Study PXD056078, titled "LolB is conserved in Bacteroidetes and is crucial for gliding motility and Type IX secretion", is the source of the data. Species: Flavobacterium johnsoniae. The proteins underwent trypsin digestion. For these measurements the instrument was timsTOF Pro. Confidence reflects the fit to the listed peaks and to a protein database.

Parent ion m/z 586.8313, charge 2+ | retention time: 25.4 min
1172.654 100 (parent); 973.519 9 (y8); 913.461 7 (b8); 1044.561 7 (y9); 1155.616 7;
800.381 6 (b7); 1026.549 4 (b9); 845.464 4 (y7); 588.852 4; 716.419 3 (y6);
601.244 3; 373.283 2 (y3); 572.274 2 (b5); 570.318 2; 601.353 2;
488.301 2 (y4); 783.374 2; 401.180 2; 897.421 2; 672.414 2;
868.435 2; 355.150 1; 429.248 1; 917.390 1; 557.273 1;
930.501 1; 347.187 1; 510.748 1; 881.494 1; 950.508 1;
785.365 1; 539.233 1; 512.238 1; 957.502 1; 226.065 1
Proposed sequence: KAQEDLDLIK
Chance of being right: 0.99
Elemental formula: C51H89N13O18; Mass error: +2.7 ppm; Cleavages seen: 9 of 9; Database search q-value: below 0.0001; Source protein: Transcriptional regulator, TraR/DksA family (SAMN05444388_109111, A0A1M5S3S5); Protein positions: 26-35; Residues the ladder does not order: none